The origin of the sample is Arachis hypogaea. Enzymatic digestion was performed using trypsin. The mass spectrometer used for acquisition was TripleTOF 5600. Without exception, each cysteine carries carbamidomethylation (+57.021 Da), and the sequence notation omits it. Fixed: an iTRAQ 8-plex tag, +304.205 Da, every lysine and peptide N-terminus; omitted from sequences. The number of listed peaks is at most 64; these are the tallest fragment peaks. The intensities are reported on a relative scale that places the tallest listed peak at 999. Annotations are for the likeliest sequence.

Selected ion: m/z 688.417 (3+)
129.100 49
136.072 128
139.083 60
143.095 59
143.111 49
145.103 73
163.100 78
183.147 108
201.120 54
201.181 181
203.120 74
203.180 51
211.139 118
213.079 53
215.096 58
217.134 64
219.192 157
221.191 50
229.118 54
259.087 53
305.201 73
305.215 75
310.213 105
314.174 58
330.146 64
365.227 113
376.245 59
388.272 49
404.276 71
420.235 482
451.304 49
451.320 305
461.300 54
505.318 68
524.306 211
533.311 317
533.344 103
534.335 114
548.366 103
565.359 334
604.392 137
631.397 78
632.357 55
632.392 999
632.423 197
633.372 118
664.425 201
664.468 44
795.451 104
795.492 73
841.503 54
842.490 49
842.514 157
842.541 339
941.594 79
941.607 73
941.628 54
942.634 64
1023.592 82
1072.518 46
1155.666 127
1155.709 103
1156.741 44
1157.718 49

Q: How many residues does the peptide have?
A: Number of residues: 13.

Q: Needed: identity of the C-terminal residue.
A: Lysine (K)

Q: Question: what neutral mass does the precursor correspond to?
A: 2062.229 Da, i.e. (m/z − 1.00728) × 3.

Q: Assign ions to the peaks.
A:
  451.32 y1
  565.36 y2
  664.43 y3
  1023.59 y6
  420.24 b1
  632.39 b3
  842.54 b5
  941.59 b6
  1155.71 b8
  604.39 a3
  310.21 internal LVP
  524.31 internal PIVVD
  305.22 tag ion

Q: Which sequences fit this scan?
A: DLVPIVVDIMVNK
Reliability: 0.99

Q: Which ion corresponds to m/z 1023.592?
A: The ion at m/z 1023.592 is y6, corresponding to the last 6 residues (DIMVNK), charge 1+.

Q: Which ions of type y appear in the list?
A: y1, y2, y3 and y6.